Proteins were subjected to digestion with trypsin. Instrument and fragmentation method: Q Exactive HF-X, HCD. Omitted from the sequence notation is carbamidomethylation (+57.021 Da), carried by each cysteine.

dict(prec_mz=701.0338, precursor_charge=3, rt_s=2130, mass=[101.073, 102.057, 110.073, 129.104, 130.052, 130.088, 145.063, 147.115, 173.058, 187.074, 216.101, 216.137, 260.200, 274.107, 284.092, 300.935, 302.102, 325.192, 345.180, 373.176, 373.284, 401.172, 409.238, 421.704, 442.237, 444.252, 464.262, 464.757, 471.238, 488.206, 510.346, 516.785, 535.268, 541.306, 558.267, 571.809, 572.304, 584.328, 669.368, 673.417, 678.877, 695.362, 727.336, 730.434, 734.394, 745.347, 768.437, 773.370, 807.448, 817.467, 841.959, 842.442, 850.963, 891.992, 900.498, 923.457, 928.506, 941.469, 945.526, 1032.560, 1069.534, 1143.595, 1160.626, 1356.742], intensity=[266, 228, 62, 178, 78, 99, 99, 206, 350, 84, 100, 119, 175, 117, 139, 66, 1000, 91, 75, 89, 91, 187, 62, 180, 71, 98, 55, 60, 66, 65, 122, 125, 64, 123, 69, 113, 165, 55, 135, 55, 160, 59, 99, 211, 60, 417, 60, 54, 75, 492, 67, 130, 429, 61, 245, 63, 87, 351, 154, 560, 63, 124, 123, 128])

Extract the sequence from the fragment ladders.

Since the precursor at m/z 701.0338 has charge 3+, its neutral mass is 2100.080 Da.

Starting from water plus a proton (19.018), the y series reads from the C-terminus:
y1 147.115: +128.097 = K
y2 260.200: +113.085 = L/I
y3 373.284: +113.084 = L/I
y4 510.346: +137.062 = H
y5 673.417: +163.071 = Y
y6 730.434: +57.017 = G
y7 817.467: +87.033 = S
y8 945.526: +128.059 = Q
y9 1032.560: +87.034 = S
y10 1160.626: +128.066 = Q
y12 1356.742: +196.116 = maybe P + V; order not shown
MH+ exceeds the last y ion by 744.34, corresponding to a gap, left open

b series, reading in from the N-terminus, initial value a proton (1.007):
b2 173.058: +172.051 = maybe D + G; order not shown
b3 302.102: +129.044 = E
b4 401.172: +99.070 = V
b5 488.206: +87.034 = S
b7 745.347: +257.141 = maybe E + K, or R + T; order not shown
b9 941.469: +196.122 = maybe P + V; order not shown
b10 1069.534: +128.065 = Q

Together the steps give <172.051>EVS<257.141><196.122>QSQSGYHLLK, with each open stretch written as its mass. Any L could be I.

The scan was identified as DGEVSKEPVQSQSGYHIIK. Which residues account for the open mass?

- DG: calculated 172.048, observed 172.051
- KE: calculated 257.138, observed 257.141
- PV: calculated 196.121, observed 196.122
The peptide's calculated mass is 2100.049 Da.

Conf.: 99%
Fragment matches: 147.115 -> y(1) | 260.200 -> y(2) | 373.284 -> y(3) | 510.346 -> y(4) | 673.417 -> y(5) | 730.434 -> y(6) | 817.467 -> y(7) | 409.238 -> y(7)^2 | 945.526 -> y(8) | 1032.560 -> y(9) | 516.785 -> y(9)^2 | 1160.626 -> y(10) | 1356.742 -> y(12) | 678.877 -> y(12)^2 | 807.448 -> y(14)^2 | 850.963 -> y(15)^2 | 900.498 -> y(16)^2 | 173.058 -> b(2) | 302.102 -> b(3) | 401.172 -> b(4) | 488.206 -> b(5) | 745.347 -> b(7) | 373.176 -> b(7)^2 | 421.704 -> b(8)^2 | 941.469 -> b(9) | 471.238 -> b(9)^2 | 1069.534 -> b(10) | 535.268 -> b(10)^2 | 129.104 -> y(1)-18 | 130.088 -> y(1)-17 | 928.506 -> y(8)-17 | 464.262 -> y(8)-18^2 | 464.757 -> y(8)-17^2 | 1143.595 -> y(10)-17 | 571.809 -> y(10)-18^2 | 572.304 -> y(10)-17^2 | 734.394 -> y(13)-18^2 | 841.959 -> y(15)-18^2 | 842.442 -> y(15)-17^2 | 891.992 -> y(16)-17^2 | 284.092 -> b(3)-18 | 727.336 -> b(7)-18 | 923.457 -> b(9)-18 | 145.063 -> a(2) | 274.107 -> a(3) | 695.362 -> precursor-17^3 | 187.074 -> int(GE) | 216.101 -> int(QS) | 216.137 -> int(SK) | 325.192 -> int(PVQ) | 345.180 -> int(SKE) | 442.237 -> int(SKEP) | 444.252 -> int(EVSK) | 101.073 -> immonium Q | 102.057 -> immonium E | 110.073 -> immonium H